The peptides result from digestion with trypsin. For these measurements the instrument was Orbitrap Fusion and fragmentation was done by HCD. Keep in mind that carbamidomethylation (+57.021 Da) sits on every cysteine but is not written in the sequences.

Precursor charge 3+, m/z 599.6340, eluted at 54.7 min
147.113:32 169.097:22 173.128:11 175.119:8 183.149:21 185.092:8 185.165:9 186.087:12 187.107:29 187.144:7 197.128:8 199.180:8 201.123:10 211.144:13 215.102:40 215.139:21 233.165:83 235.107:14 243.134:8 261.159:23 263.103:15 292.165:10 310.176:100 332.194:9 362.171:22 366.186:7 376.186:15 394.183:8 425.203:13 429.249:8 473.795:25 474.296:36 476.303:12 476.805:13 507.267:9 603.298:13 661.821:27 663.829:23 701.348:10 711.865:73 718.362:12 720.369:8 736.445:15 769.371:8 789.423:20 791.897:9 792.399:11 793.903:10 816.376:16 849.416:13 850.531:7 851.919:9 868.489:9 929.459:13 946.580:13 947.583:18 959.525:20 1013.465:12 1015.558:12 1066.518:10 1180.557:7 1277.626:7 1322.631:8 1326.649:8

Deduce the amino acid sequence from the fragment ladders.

The precursor, m/z 599.6340 with charge state 3+, has neutral mass 1795.880 Da.

With water plus a proton (19.018) as the starting point, the y ladder from the C-terminus reads:
y1 147.113: +128.095 = K
y2 310.176: +163.063 = Y
y3 425.203: +115.027 = D
y5 701.348: +276.145 = a gap (could be L/I + Y, in either order)
y6 816.376: +115.028 = D
y7 929.459: +113.083 = L/I
y8 1066.518: +137.059 = H
y9 1180.557: +114.039 = N
y11 1322.631: +142.074 = maybe A + A
Delta (MH+ - last y): 474.26 = a gap, left open

In the b series, reading runs from the N-terminus and begins at a proton (1.007):
b2 215.102: +214.095 = a gap (could be D + V, in either order)
b3 362.171: +147.069 = F

From b 362.171, y 1322.631 and the neutral mass: 113.09 = L/I

Sequence with mass gaps: (214.095 Da)FL(142.074 Da)NHLD(276.145 Da)DYK. Mass does not tell L from I, so L stands for either.

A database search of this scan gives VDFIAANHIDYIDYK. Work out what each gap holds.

214.095 Da is VD, whose residues add up to 214.095.
142.074 Da is AA, whose residues add up to 142.074.
276.145 Da is YI, whose residues add up to 276.147.
The whole peptide comes to 1795.878 Da, against 1795.880 measured.

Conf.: 99%
Interpreted peaks:
mz,ion
147.11,y1
187.11,a2
215.10,b2
292.17,y2-H2O
310.18,y2
332.19,int. FIA
362.17,b3
376.19,int. DFI
394.18,int. AANH
425.20,y3
661.82,y11²⁺
701.35,y5
718.36,y12²⁺
791.90,y13²⁺
792.40,y13²⁺ isotope
816.38,y6
849.42,y14²⁺
929.46,y7
1066.52,y8
1180.56,y9
1322.63,y11